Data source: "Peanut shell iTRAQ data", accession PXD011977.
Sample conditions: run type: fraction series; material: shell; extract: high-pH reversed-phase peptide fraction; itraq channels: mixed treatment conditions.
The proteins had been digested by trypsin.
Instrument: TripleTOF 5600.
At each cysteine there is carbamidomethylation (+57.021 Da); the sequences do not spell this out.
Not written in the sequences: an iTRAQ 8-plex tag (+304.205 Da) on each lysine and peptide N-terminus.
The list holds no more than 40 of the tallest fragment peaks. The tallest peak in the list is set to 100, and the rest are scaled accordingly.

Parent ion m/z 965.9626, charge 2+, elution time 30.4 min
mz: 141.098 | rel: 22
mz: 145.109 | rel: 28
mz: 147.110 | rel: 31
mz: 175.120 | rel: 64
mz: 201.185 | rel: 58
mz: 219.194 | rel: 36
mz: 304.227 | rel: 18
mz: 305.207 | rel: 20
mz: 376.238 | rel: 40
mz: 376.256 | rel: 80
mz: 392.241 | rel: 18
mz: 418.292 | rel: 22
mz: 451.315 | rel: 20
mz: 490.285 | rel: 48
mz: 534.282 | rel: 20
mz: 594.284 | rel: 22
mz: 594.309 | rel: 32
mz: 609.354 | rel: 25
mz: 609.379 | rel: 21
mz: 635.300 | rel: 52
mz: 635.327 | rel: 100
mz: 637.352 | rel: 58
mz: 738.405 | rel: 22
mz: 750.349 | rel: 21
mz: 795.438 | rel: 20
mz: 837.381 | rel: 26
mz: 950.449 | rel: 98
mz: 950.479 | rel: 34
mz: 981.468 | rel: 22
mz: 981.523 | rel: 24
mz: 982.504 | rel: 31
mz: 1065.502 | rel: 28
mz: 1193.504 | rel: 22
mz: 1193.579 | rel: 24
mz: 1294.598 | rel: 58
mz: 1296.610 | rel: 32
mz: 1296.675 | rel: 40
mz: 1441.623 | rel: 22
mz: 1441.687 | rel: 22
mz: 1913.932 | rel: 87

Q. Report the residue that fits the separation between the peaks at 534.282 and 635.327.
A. Between the peaks lies a gap of 101.045, matching threonine (T), for which the residue mass is 101.048.

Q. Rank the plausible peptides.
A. {"ANFTGADLSDTLMDR": "99%"}

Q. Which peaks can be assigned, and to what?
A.
| m/z | ion |
|---|---|
| 175.120 | y1+ |
| 376.256 | b1+ |
| 490.285 | b2+ |
| 534.282 | y4+ |
| 609.354 | a3+ |
| 635.327 | y5+ |
| 637.352 | b3+ |
| 738.405 | b4+ |
| 750.349 | y6+ |
| 795.438 | b5+ |
| 837.381 | y7+ |
| 950.449 | y8+ |
| 981.468 | b7+ |
| 1065.502 | y9+ |
| 1193.579 | y11+ |
| 1294.598 | y12+ |
| 1296.610 | b10+ |
| 1441.687 | y13+ |